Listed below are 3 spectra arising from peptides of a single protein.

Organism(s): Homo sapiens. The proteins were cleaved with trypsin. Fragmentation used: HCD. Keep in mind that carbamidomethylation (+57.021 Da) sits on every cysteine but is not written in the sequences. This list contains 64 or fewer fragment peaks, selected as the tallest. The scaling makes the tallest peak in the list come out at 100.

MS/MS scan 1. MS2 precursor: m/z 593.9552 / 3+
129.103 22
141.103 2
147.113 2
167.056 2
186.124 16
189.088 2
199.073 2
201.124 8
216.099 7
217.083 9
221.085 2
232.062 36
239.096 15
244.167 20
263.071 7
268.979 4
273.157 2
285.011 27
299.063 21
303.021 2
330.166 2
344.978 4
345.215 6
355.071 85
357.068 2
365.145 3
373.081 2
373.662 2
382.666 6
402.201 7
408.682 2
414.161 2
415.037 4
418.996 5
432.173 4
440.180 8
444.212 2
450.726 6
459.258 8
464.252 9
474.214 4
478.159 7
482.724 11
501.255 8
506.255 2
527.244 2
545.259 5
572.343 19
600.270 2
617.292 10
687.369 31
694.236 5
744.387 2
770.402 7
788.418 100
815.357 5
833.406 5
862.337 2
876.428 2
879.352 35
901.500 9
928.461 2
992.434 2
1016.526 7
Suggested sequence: GKSESQM[Oxidation]DITDINTPK
Confidence: confident, 99%
Peak annotations:
m/z 147.113: y1 +K
m/z 244.167: y2 +P
m/z 345.215: y3 +T
m/z 459.258: y4 +N
m/z 572.343: y5 +I
m/z 687.369: y6 +D
m/z 788.418: y7 +T
m/z 901.500: y8 +I
m/z 1016.526: y9 +D
m/z 186.124: b2 +GK
m/z 273.157: b3 +S
m/z 402.201: b4 +E
m/z 617.292: b6 +SQ
m/z 382.666: b7++ +M[Oxidation]
m/z 879.352: b8 +D
m/z 440.180: b8++
m/z 992.434: b9 +I
m/z 129.103: y1-H2O
m/z 770.402: y7-H2O
m/z 600.270: b6-NH3
m/z 373.662: b7-H2O++
m/z 815.357: b8-CH4SO
m/z 862.337: b8-NH3
m/z 189.088: int SE-CO
m/z 199.073: int SE-H2O
m/z 216.099: int SQ
m/z 217.083: int SE
m/z 263.071: int M[Oxidation]D
m/z 330.166: int DIT
m/z 432.173: int SESQ
m/z 444.212: int TDIN
m/z 478.159: int SQM[Oxidation]D

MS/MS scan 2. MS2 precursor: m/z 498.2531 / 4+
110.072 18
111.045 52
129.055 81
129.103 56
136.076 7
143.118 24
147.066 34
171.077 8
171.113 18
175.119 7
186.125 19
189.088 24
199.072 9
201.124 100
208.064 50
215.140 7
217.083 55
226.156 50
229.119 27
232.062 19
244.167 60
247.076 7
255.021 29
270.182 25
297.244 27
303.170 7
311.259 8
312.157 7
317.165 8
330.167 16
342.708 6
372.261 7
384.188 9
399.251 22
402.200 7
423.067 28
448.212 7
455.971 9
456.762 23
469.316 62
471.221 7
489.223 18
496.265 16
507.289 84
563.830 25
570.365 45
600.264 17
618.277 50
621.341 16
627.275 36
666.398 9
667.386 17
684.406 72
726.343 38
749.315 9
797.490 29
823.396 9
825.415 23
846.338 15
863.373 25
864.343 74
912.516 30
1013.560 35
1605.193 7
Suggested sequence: GKSESQ[Deamidated]MDITDINTPKPK
Confidence: confident, 99%
Peak annotations:
m/z 244.167: y2 +PK
m/z 372.261: y3 +K
m/z 469.316: y4 +P
m/z 570.365: y5 +T
m/z 684.406: y6 +N
m/z 342.708: y6++
m/z 797.490: y7 +I
m/z 399.251: y7++
m/z 912.516: y8 +D
m/z 456.762: y8++
m/z 1013.560: y9 +T
m/z 507.289: y9++
m/z 563.830: y10++ +I
m/z 621.341: y11++ +D
m/z 186.125: b2 +GK
m/z 402.200: b4 +SE
m/z 618.277: b6 +SQ[Deamidated]
m/z 749.315: b7 +M
m/z 864.343: b8 +D
m/z 129.103: y1-H2O
m/z 226.156: y2-H2O
m/z 666.398: y6-H2O
m/z 667.386: y6-NH3
m/z 384.188: b4-H2O
m/z 471.221: b5-H2O
m/z 600.264: b6-H2O
m/z 846.338: b8-H2O
m/z 189.088: int SE-CO
m/z 199.072: int SE-H2O
m/z 201.124: int DI-CO
m/z 215.140: int IT
m/z 217.083: int SE
m/z 229.119: int DI
m/z 247.076: int MD
m/z 312.157: int DIT-H2O
m/z 330.167: int DIT

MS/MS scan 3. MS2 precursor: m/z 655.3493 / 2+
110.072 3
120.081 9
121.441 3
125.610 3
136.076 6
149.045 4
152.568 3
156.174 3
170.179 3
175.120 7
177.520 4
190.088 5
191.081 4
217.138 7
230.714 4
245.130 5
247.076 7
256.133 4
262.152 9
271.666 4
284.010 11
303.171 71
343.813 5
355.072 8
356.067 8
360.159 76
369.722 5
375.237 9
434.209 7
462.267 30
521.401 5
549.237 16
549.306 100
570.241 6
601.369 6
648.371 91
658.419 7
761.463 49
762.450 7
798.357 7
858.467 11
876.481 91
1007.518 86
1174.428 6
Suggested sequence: [Acetyl]-FIMDLVSSLSR
Confidence: confident, 99%
Peak annotations:
m/z 175.120: y1 +R
m/z 262.152: y2 +S
m/z 375.237: y3 +L
m/z 462.267: y4 +S
m/z 549.306: y5 +S
m/z 648.371: y6 +V
m/z 761.463: y7 +L
m/z 876.481: y8 +D
m/z 1007.518: y9 +M
m/z 190.088: b1 +[Acetyl]-F
m/z 303.171: b2 +I
m/z 434.209: b3 +M
m/z 549.237: b4 +D
m/z 858.467: y8-H2O
m/z 247.076: int MD
m/z 360.159: int IMD
m/z 120.081: imm(F)

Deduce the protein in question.
Neprilysin (MME, P08473).

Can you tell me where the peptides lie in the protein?
GKSESQMDITDINTPK (2-17), GKSESQMDITDINTPKPK (2-19), FIMDLVSSLSR (375-385).

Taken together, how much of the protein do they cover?
Residue count: 29 covered of 750 total (4%).